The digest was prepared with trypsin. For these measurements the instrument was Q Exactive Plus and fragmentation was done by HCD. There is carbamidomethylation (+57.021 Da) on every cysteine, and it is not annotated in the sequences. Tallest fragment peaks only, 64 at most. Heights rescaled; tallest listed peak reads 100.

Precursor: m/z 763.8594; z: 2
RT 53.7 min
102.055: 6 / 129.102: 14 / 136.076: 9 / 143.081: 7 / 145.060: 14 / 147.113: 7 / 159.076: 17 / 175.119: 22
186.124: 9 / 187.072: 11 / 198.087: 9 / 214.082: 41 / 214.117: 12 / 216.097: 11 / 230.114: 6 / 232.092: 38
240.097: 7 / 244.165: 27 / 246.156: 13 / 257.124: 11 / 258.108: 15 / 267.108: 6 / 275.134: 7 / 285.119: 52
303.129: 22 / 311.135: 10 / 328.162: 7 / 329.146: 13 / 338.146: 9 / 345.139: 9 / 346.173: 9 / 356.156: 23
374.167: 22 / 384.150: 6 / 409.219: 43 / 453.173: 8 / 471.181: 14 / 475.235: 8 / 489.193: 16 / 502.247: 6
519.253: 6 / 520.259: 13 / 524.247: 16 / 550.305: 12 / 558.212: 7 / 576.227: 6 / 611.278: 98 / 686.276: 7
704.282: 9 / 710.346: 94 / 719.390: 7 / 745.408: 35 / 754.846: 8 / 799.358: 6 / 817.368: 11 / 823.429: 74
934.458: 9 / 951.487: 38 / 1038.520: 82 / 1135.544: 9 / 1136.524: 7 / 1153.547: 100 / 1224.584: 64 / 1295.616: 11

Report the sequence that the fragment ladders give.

With a charge of 2+, the precursor at m/z 763.8594 amounts to 1525.704 Da as a neutral molecule.

Reading the y ions from the C-terminus, with water plus a proton (19.018) as the start:
y1 175.119: +156.101 = R
y2 246.156: +71.037 = A
y3 409.219: +163.063 = Y
y4 524.247: +115.028 = D
y5 611.278: +87.031 = S
y6 710.346: +99.068 = V
y7 823.429: +113.083 = L/I
y8 951.487: +128.058 = Q
y9 1038.520: +87.033 = S
y10 1153.547: +115.027 = D
y11 1224.584: +71.037 = A
y12 1295.616: +71.032 = A
Spacing between the final y ion and MH+: 231.10 = a gap, left open

With a proton (1.007) as the starting point, the b ladder from the N-terminus reads:
b2 145.060: +144.053 = a mass that would fit G + S
b3 232.092: +87.032 = S
b4 303.129: +71.037 = A
b5 374.167: +71.038 = A
b6 489.193: +115.026 = D
b7 576.227: +87.034 = S
b8 704.282: +128.055 = Q
b9 817.368: +113.086 = L/I

Reading, N- to C-terminus: [gap 144.053]SAADSQLVSDYAR (unresolved stretches are given as masses). L is written for L/I.

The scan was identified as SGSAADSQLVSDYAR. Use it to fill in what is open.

- SG: calculated 144.053, observed 144.053
Peptide mass: 1525.701 Da (calculated).

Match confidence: firm
Interpreted peaks:
m/z 1153.547: y(10)
m/z 611.278: y(5)
m/z 710.346: y(6)
m/z 1038.520: y(9)
m/z 823.429: y(7)
m/z 1224.584: y(11)
m/z 285.119: b(4)-H2O
m/z 409.219: y(3)
m/z 214.082: b(3)-H2O
m/z 232.092: b(3)
m/z 951.487: y(8)
m/z 356.156: b(5)-H2O
m/z 303.129: b(4)
m/z 374.167: b(5)
m/z 175.119: y(1)
m/z 159.076: internal-SA
m/z 524.247: y(4)
m/z 489.193: b(6)
m/z 258.108: internal-AAD
m/z 145.060: b(2)
m/z 471.181: b(6)-H2O
m/z 246.156: y(2)
m/z 1295.616: y(12)
m/z 216.097: internal-SQ
m/z 817.368: b(9)
m/z 187.072: internal-AD
m/z 136.076: immonium Y
m/z 345.139: internal-SAAD
m/z 198.087: internal-SQ-H2O
m/z 704.282: b(8)
m/z 346.173: a(5)
m/z 1135.544: y(10)-H2O
m/z 934.458: y(8)-NH3
m/z 754.846: parent-H2O²⁺
m/z 275.134: a(4)
m/z 558.212: b(7)-H2O
m/z 143.081: internal-AA
m/z 686.276: b(8)-H2O
m/z 1136.524: y(10)-NH3
m/z 230.114: internal-SAA
m/z 799.358: b(9)-H2O
m/z 576.227: b(7)